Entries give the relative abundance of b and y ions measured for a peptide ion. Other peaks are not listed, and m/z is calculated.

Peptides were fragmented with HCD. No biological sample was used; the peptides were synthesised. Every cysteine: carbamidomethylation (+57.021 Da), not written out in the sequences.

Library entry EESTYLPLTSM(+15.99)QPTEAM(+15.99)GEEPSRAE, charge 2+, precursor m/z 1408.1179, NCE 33
559.283  100 y5
688.326  64 y6
874.390  64 y8
1419.606  40 y13

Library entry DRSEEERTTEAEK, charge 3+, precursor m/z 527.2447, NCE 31
147.113  47 y1
244.609  1 b4 2+
272.135  1 b2
276.155  5 y2
289.145  1 y5 2+
309.130  1 b5 2+
339.669  1 y6 2+
347.193  8 y3
359.167  1 b3
373.651  1 b6 2+
417.719  4 y7 2+
451.702  3 b7 2+
476.235  2 y4
482.241  27 y8 2+
488.210  5 b4
502.226  4 b8 2+
546.762  4 y9 2+
552.749  3 b9 2+
577.283  3 y5
611.283  1 y10 2+
617.271  63 b10 2+
652.789  36 b11 2+
654.799  7 y11 2+
678.330  2 y6
717.311  100 b12 2+
746.295  1 b6

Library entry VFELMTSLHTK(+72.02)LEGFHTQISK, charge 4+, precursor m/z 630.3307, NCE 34
147.113  27 y1
234.145  42 y2
247.144  100 b2
347.229  12 y3
376.187  39 b3
459.246  13 y8 2+
475.287  11 y4
576.335  39 y5
633.671  17 y16 3+
677.351  13 y17 3+
713.394  29 y6
791.403  15 b20 3+
799.420  48 y13 2+
855.962  14 y14 2+
899.478  42 y15 2+
917.484  27 y8
950.002  62 y16 2+
1015.522  69 y17 2+
1046.526  34 y9
1072.064  15 y18 2+
1159.611  25 y10
1359.698  16 b11
1359.727  16 y11
1460.774  20 y12

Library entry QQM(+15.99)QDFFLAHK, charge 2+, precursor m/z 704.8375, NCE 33
147.113  27 y1
257.124  20 b2
284.172  100 y2
355.209  69 y3
404.160  15 b3
468.293  39 y4
576.779  10 y9 2+
615.361  36 y5
631.785  9 b10 2+
762.430  41 y6
877.457  41 y7
1005.515  24 y8
1152.551  21 y9

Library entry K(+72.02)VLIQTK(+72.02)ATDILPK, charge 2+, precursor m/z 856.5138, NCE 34
147.113  37 y1
244.166  69 y2
300.192  100 b2
357.250  14 y3
413.276  81 b3
470.334  11 y4
526.360  11 b4
686.408  12 y6
757.445  18 y7
957.562  14 y8
1058.609  28 y9
1186.668  29 y10
1299.752  20 y11
1412.836  18 y12

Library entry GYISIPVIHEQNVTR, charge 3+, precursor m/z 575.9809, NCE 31
175.119  13 y1
221.092  52 b2
334.176  9 b3
375.235  3 y3
421.208  9 b4
442.223  16 y7 2+
489.278  2 y4
498.765  22 y8 2+
534.292  1 b5
548.299  6 y9 2+
596.825  100 y10 2+
617.337  7 y5
653.367  8 y11 2+
676.354  1 b12 2+
696.883  13 y12 2+
746.379  21 y6
753.425  6 y13 2+
843.497  1 b8
883.438  24 y7
980.556  1 b9
996.522  16 y8
1095.591  5 y9
1192.643  11 y10
1237.658  1 b11

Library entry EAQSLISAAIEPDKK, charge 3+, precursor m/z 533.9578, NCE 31
147.113  100 y1
275.208  30 y2
308.669  1 y5 2+
365.211  11 y6 2+
400.729  9 y7 2+
436.248  22 y8 2+
479.764  16 y9 2+
487.287  67 y4
536.306  18 y10 2+
616.330  36 y5
636.364  12 y12 2+
642.346  29 b6
700.393  1 y13 2+
727.380  3 b14 2+
729.414  42 y6
800.451  30 y7
871.488  23 y8
958.520  53 y9
1071.604  8 y10

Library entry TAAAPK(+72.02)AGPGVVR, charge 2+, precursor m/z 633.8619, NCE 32
173.092  19 b2
175.119  100 y1
244.129  53 b3
274.187  9 y2
315.166  40 b4
342.190  2 b7 2+
412.219  6 b5
428.256  33 y8 2+
430.277  1 y4
476.782  60 y9 2+
497.272  2 b11 2+
512.301  5 y10 2+
527.330  4 y5
584.352  13 y6
655.389  11 y7
683.372  1 b7
837.446  1 b9
855.505  5 y8
952.557  55 y9
1023.595  6 y10
1094.632  2 y11

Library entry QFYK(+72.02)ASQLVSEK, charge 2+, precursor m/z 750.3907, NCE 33
147.113  40 y1
276.134  22 b2
276.155  11 y2
363.187  68 y3
399.195  12 b6 2+
431.237  5 y8 2+
439.198  25 b3
462.256  28 y4
531.295  7 y9 2+
575.340  20 y5
686.361  4 y11 2+
703.398  9 y6
790.430  65 y7
797.383  4 b6
861.468  100 y8
1061.584  48 y9
1224.626  42 b10
1224.647  42 y10
1371.715  5 y11

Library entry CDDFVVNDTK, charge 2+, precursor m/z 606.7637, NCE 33
147.113  95 y1
248.160  46 y2
276.065  47 b2
363.187  27 y3
391.092  100 b3
477.230  69 y4
538.160  20 b4
576.299  97 y5
675.367  60 y6
822.436  33 y7
937.463  41 y8
1052.490  16 y9

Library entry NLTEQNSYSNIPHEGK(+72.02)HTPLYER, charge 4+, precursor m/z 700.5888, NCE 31
175.119  16 y1
228.134  54 b2
234.116  1 y3 2+
304.162  2 y2
329.182  12 b3
339.184  10 y5 2+
389.708  4 y6 2+
458.225  10 b4
467.225  5 y3
512.592  5 y12 3+
550.286  4 y13 3+
558.296  1 y8 2+
580.309  2 y4
586.283  3 b5
586.807  4 y9 2+
617.311  3 y15 3+
651.328  8 y10 2+
671.666  2 y16 3+
674.649  1 b17 3+
677.362  48 y5
700.676  8 y17 3+
708.331  1 b18 3+
719.857  9 y11 2+
738.691  1 y18 3+
768.384  100 y12 2+
778.409  11 y6
781.377  2 y19 3+
787.358  1 b7
814.371  1 b14 2+
824.926  8 y13 2+
842.882  1 b15 2+
858.074  1 y21 3+
881.947  11 y14 2+
895.768  1 y22 3+
915.468  6 y7
925.463  27 y15 2+
950.421  1 b8
1006.995  12 y16 2+
1037.453  2 b9
1050.511  11 y17 2+
1107.532  14 y18 2+
1115.584  1 y8
1171.562  3 y19 2+
1172.606  11 y9
1236.083  1 y20 2+
1286.607  1 y21 2+
1301.648  6 y10
1361.633  1 b12
1438.707  1 y11
1535.760  6 y12
1648.844  1 y13

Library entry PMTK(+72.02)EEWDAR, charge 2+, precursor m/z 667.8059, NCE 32
175.119  35 y1
229.101  47 b2
246.156  100 y2
330.148  21 b3
361.183  10 y3
503.235  5 y7 2+
530.264  17 b4
547.262  13 y4
553.759  10 y8 2+
659.307  17 b5
676.305  16 y5
788.349  10 b6
805.348  33 y6
1005.464  23 y7
1089.456  5 b8
1106.511  75 y8
1237.552  33 y9

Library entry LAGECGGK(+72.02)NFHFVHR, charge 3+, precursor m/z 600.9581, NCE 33
175.119  100 y1
185.128  60 b2
242.150  45 b3
312.178  54 y2
411.246  31 y3
478.746  19 y7 2+
558.315  60 y4
578.804  15 y8 2+
607.315  28 y9 2+
635.826  60 y10 2+
695.374  55 y5
956.485  53 y7

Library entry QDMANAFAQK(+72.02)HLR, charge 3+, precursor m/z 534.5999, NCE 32
175.119  100 y1
213.135  13 y3 2+
244.093  26 b2
288.203  35 y2
313.193  29 y4 2+
375.133  4 b3
377.222  14 y5 2+
412.741  42 y6 2+
425.262  60 y3
486.275  55 y7 2+
521.793  34 y8 2+
560.213  2 b5
578.815  31 y9 2+
614.333  35 y10 2+
625.378  36 y4
631.250  5 b6
679.854  6 y11 2+
737.367  2 y12 2+
753.437  66 y5
778.319  4 b7
824.474  87 y6
971.542  27 y7
1042.579  14 y8
1156.622  5 y9